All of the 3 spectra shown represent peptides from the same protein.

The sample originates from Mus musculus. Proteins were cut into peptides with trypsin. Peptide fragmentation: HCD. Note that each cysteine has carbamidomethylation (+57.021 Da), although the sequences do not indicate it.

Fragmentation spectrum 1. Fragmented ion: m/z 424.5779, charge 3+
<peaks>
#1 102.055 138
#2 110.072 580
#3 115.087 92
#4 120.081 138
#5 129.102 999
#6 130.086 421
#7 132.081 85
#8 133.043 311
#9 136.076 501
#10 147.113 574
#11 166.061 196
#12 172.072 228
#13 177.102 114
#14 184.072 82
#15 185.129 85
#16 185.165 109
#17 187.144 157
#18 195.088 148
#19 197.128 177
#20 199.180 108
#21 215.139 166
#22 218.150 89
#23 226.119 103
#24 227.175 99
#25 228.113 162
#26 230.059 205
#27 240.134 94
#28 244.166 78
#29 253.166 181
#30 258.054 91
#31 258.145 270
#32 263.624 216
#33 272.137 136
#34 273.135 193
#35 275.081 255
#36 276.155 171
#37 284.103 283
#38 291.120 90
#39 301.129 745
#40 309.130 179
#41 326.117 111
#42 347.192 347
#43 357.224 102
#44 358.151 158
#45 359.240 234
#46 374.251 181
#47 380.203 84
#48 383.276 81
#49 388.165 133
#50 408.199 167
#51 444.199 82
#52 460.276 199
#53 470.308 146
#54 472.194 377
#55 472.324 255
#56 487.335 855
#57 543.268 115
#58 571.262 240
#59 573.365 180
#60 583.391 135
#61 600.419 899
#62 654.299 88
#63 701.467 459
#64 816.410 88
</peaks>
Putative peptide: YHGNVTLLRAK (prob. 99%)
Peak annotations: {"129.102": "y1-H2O", "600.419": "y5", "487.335": "y4", "301.129": "b2", "110.072": "immonium H", "147.113": "y1", "136.076": "immonium Y", "701.467": "y6", "130.086": "y1-NH3", "472.194": "b4", "571.262": "b5", "172.072": "int GN", "273.135": "a2", "374.251": "y3", "309.130": "int HGN", "197.128": "int TL-H2O", "408.199": "int HGNV", "215.139": "int TL", "358.151": "b3", "187.144": "int TL-CO", "195.088": "int HG", "470.308": "y4-NH3", "583.391": "y5-NH3", "543.268": "a5", "199.180": "int LL-CO", "357.224": "y3-NH3", "227.175": "int LL", "218.150": "y2", "654.299": "b6-H2O", "444.199": "a4", "383.276": "int LLR"}

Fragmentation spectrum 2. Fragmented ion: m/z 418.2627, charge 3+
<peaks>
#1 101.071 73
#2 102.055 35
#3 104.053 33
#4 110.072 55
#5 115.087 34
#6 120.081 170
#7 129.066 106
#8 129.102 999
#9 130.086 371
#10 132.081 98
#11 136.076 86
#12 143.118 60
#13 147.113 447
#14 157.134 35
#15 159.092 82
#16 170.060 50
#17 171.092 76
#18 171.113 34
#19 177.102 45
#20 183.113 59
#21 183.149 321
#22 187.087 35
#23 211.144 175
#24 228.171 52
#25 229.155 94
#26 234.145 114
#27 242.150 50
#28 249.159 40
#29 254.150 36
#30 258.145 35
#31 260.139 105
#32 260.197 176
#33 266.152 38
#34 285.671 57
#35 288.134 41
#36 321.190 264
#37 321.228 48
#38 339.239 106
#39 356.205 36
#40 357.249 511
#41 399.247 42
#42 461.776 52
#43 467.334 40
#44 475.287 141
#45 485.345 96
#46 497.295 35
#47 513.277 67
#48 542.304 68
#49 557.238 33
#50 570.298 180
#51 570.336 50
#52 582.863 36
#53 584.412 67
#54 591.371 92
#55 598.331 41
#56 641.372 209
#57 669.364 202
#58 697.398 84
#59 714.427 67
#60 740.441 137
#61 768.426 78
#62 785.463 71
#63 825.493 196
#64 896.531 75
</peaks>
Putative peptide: AGIRDGVVKPLK (prob. 99%)
Peak annotations: {"129.102": "y1-H2O", "357.249": "y3", "147.113": "y1", "130.086": "y1-NH3", "641.372": "a7", "669.364": "b7", "570.298": "b6", "260.197": "y2", "339.239": "y3-H2O", "129.066": "b2", "485.345": "y4", "591.371": "y11++", "896.531": "b9", "101.071": "a2", "542.304": "a6", "584.412": "y5", "513.277": "b5", "242.150": "b3", "467.334": "y4-H2O", "582.863": "y11-NH3++", "497.295": "b10++"}

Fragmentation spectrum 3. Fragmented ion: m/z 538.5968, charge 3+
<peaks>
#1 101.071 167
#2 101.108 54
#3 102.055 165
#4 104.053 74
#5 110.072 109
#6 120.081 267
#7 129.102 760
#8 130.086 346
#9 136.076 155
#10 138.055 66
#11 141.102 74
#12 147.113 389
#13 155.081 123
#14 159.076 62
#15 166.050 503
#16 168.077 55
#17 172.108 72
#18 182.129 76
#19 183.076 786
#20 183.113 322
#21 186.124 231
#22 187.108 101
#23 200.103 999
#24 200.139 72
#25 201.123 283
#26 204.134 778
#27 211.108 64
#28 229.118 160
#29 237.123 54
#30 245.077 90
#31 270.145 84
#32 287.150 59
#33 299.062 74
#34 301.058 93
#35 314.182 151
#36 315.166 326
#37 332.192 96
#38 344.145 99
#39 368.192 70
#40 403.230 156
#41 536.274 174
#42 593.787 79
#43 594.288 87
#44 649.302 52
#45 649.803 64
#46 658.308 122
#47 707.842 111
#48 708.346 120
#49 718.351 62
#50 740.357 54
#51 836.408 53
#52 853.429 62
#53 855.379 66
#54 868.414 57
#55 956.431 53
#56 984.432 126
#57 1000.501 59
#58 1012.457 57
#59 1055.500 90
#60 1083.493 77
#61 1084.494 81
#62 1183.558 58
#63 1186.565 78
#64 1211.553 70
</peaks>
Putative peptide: AQVEDAFRYMAQGK (prob. 99%)
Peak annotations: {"200.103": "b2", "183.076": "b2-NH3", "204.134": "y2", "129.102": "y1-H2O", "147.113": "y1", "130.086": "y1-NH3", "315.166": "y3-NH3", "201.123": "int VE-CO", "120.081": "immonium F", "186.124": "y2-H2O", "536.274": "y9++", "101.071": "immonium Q", "102.055": "immonium E", "229.118": "int VE", "403.230": "y4", "136.076": "immonium Y", "314.182": "y3-H2O", "658.308": "y11++", "708.346": "y12++ 13C", "707.842": "y12++", "187.108": "y2-NH3", "344.145": "int VED", "332.192": "y3", "245.077": "int ED", "594.288": "y10++ 13C", "593.787": "y10++", "1186.565": "y10", "104.053": "immonium M", "172.108": "a2", "1211.553": "b10", "211.108": "int VE-H2O", "649.803": "y11-H2O++ 13C", "853.429": "y7", "1000.501": "y8", "1183.558": "a10", "101.108": "immonium K", "836.408": "y7-NH3", "649.302": "y11-H2O++"}

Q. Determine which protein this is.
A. Fatty acid synthase (Fasn, P19096).